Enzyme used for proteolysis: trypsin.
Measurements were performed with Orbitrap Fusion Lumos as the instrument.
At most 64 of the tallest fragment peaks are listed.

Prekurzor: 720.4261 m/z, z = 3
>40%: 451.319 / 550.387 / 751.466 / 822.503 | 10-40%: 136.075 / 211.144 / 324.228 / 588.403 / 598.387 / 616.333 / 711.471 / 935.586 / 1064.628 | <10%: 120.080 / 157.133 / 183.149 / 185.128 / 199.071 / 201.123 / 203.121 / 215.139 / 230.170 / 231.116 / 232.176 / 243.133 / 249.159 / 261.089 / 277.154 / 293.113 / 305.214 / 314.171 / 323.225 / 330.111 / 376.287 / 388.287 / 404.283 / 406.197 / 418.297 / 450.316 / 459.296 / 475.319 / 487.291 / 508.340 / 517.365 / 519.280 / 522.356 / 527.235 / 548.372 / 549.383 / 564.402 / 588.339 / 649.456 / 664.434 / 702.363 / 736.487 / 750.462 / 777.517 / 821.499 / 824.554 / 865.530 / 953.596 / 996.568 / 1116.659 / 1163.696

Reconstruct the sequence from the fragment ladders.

The 3+ precursor at m/z 720.4261 corresponds to a neutral mass of 2158.256 Da.

y ions read from the C-terminal end; the starting point is water plus a proton (19.018):
y1 451.319: +432.301 = K(+304.21)
y2 550.387: +99.068 = V
y3 649.456: +99.069 = V
y4 736.487: +87.031 = S
y5 865.530: +129.043 = E
y6 996.568: +131.038 = M
Gap between the last y ion and the whole peptide (MH+): 1162.70 = a gap, not read here

b series, N-terminal end first, starting from the mass of a proton (1.007):
b1 404.283: +403.276 = V with the terminal +304.21
b2 475.319: +71.036 = A
b3 588.403: +113.084 = L/I
b4 751.466: +163.063 = Y
b5 822.503: +71.037 = A
b6 935.586: +113.083 = L/I
b7 1064.628: +129.042 = E
b8 1163.696: +99.068 = V

The peptide (+304.21)-VALYALEVMESVVK(+304.21) is the match, with a theoretical mass of 2158.257 Da. The steps do not tell L from I, so the letters chosen there are not shown by the ladders.

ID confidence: firm, 99%
Annotated peaks: 136.075 is imm. Y | 157.133 is int. AL-CO | 185.128 is int. AL | 203.121 is int. VM-CO | 215.139 is int. LE-CO | 231.116 is int. VM | 243.133 is int. LE | 249.159 is int. LY-CO | 261.089 is int. ME | 277.154 is int. LY | 305.214 is tag ion | 314.171 is int. ALE | 376.287 is a1 | 404.283 is b1 | 451.319 is y1 | 475.319 is b2 | 550.387 is y2 | 588.403 is b3 | 649.456 is y3 | 736.487 is y4 | 751.466 is b4 | 822.503 is b5 | 865.530 is y5 | 935.586 is b6 | 996.568 is y6 | 1064.628 is b7 | 1163.696 is b8